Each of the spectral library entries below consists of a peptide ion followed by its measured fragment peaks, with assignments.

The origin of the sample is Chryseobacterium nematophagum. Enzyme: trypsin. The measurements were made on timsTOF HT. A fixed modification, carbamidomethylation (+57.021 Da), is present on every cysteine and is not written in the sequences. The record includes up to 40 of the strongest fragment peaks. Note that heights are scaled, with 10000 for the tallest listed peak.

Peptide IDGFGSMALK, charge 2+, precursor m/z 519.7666
331.2329 663 = y3
387.2034 848
418.6960 686
472.2909 646
503.3361 955
517.2537 719
531.2572 626
535.2557 809
549.3052 1936 = y5
550.2229 862
551.3016 620
577.2621 742 = b6
586.2292 776
591.2543 630
597.3112 799
601.3368 587
606.3303 5435 = y6
632.3741 1859
648.2448 892
654.3885 1004
656.4135 908
664.3083 587
682.3232 2837
693.3462 1180
699.3110 1445
721.3469 583
725.4670 643
745.4581 1511
753.3784 643
753.4044 1190 = y7
753.4642 1724
763.4366 1896
795.4091 2350
810.4099 3689
810.4227 6392 = y8
892.4898 1087
907.4408 1150 = y9-H2O
919.4337 812
925.4460 10000 = y9
1037.5228 1047
Confidence: secure

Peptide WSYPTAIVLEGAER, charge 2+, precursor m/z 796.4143
409.1997 556
419.1712 1178 = b3-H2O
430.2253 724
432.2208 688 = y4
561.2646 2202 = y5
616.2657 615
631.2921 626
659.3501 1777
660.8293 563
660.8665 848
674.3430 2864 = y6
674.3643 629
682.3170 560
688.3044 644 = b6-H2O
692.3600 779
768.3784 648
773.4147 3926 = y7
786.8925 2107
787.8470 673
886.4928 2155 = y8
886.5146 681
951.5100 629
957.5310 848
957.5400 578 = y9
1058.5814 1335 = y10
1155.6268 4656
1155.6389 10000 = y11
1156.6655 757
1318.6975 4414 = y12
1427.7671 746
1462.6980 622
1478.7153 670
1478.7495 611
1563.7268 1094
1573.8331 1064
1576.7906 1281
1589.8477 1343
1591.8110 8159 = precursor
1592.6987 1653
1592.7692 3992
Confidence: secure

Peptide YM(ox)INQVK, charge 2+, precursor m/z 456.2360
230.0829 2881
243.1029 898
317.2148 1095
356.1919 1176 = internal INQ
357.2193 978 = y3-NH3
360.1950 1068 = b3-CH4SO
371.1814 871
385.7034 997
415.2329 1248
424.7138 898
440.2221 1113
474.2376 1490 = b4-CH4SO
488.2689 952
488.2835 5020 = y4
523.2259 1167
538.2376 2074 = b4
556.3425 889
586.2714 988
594.3203 844
601.3625 10000 = y5
601.3736 5801
602.2919 2173 = b5-CH4SO
656.3705 1382
662.3084 1571
666.2874 1041 = b5
684.3918 2612
684.4089 5127 = y6-CH4SO
713.4046 925
719.3646 934
730.3823 1355
741.3676 1095
748.4054 8599 = y6
796.3717 1131
798.3819 862
815.3715 952
847.4700 6177
875.4356 1517
894.4398 969
909.4482 1643
912.5016 1831
Confidence: secure